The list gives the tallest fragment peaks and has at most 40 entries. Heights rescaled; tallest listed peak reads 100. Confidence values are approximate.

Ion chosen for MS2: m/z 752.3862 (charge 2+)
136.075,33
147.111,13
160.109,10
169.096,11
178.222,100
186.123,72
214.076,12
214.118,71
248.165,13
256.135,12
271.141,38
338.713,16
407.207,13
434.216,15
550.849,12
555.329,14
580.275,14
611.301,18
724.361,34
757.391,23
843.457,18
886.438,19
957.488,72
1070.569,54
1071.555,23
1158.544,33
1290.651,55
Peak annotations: 136.075 = Y immonium, 147.111 = y1, 186.123 = a2, 214.118 = b2, 248.165 = y2, 271.141 = b3, 555.329 = y5, 757.391 = y7, 886.438 = y8, 957.488 = y9, 1070.569 = y10, 1290.651 = y12
Likeliest peptide: NVGYLAEAMHAVTK [very strong, 99%]
Calculated mass: 1502.7551 Da
Intensity explained: 58%
Cleavages seen: 9 of 13
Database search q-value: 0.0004
Precursor neutral mass: 1502.758 Da
Residues the ladder does not order: N1-V2, A8-M9, H10-V12

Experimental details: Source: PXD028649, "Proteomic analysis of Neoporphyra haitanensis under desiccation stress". The sample comes from Pyropia haitanensis. Conditions of this sample: material: thalli; treatment: hydrated (control). The sample was digested using trypsin. The measurements used Orbitrap Fusion Lumos as the mass spectrometer and HCD for fragmentation.